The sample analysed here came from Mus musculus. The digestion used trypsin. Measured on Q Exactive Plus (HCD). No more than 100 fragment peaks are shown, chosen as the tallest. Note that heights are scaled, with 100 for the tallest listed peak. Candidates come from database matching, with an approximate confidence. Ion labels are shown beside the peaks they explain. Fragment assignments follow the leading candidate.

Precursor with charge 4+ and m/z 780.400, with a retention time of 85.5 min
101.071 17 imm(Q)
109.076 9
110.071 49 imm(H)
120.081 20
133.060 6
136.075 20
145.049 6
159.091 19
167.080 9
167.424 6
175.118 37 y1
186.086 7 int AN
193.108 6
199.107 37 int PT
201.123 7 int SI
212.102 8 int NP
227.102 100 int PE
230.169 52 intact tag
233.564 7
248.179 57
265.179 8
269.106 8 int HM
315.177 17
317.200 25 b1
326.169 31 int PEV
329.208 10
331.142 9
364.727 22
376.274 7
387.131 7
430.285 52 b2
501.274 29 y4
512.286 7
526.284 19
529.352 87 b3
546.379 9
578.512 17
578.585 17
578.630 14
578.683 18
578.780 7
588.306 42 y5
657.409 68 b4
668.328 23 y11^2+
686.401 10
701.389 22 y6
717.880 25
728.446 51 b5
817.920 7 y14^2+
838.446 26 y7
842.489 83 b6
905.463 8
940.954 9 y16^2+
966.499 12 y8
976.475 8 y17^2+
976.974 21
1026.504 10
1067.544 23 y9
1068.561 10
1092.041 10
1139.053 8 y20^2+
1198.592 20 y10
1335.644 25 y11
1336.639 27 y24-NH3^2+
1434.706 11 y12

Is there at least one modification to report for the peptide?
Yes, the peptide bears a TMT 6/10/11-plex tag on the N-terminus.

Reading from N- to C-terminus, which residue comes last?
The residue is arginine (R).

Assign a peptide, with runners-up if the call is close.
(+229.16)-SLVQANPEVAMDSIVHMTQHISPTQR [very high]

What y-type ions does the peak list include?
y1, y4, y5, y6, y7, y8, y9, y10, y11, y12, y14, y16, y17 and y20.

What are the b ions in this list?
b1, b2, b3, b4, b5 and b6.